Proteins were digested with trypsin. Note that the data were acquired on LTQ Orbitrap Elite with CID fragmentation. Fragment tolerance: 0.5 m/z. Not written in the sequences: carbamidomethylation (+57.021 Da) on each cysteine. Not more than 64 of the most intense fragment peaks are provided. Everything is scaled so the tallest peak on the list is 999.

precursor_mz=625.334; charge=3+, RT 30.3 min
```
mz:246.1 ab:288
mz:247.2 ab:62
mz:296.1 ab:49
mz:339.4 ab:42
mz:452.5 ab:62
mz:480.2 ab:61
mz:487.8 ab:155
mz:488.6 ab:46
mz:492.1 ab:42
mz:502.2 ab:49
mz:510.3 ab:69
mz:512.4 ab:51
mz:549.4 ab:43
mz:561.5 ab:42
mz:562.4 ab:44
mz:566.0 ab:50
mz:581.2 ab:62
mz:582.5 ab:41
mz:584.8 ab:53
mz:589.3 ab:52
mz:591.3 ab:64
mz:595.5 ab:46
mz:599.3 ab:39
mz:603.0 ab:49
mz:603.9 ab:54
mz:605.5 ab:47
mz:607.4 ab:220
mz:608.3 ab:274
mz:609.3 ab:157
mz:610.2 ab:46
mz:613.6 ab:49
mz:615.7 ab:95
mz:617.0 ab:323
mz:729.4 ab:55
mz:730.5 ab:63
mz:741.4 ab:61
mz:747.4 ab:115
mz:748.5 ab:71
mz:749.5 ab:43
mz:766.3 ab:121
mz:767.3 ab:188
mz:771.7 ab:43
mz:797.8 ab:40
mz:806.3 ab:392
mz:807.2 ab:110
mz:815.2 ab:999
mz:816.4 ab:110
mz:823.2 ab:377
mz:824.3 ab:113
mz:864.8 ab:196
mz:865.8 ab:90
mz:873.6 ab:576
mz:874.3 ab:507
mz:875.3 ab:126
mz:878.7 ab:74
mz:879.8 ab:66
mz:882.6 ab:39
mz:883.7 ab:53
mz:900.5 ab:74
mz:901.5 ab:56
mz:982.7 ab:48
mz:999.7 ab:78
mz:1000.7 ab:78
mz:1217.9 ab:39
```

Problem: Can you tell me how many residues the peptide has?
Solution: The peptide has 16 residues.

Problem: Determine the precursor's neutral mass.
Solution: A neutral mass of 1872.980 Da follows from (m/z − 1.00728) × 3.

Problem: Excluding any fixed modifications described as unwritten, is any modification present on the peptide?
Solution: No modification to report.

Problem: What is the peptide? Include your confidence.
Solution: KTITNVNEVKEEQDVK
Match probability: 99%

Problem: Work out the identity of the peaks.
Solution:
ion	m/z
y2	246.1
y6	747.4
y8 2+	487.8
y13 2+	766.3
y14 2+	823.2
y15 2+	873.6
b7	771.7
b8	900.5
b9	999.7
b14 2+	815.2
y6-H2O	729.4
b14-H2O 2+ or b14-NH3 2+	806.3
b15 2+ or y15-H2O 2+	864.8
y6 isotope	748.5

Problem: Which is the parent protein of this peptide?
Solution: Putative Zn-dependent peptidase (HNR31_003375, A0A7V9Z9H2), residues 240 to 255.

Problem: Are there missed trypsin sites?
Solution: 2 altogether: after K1 and K10.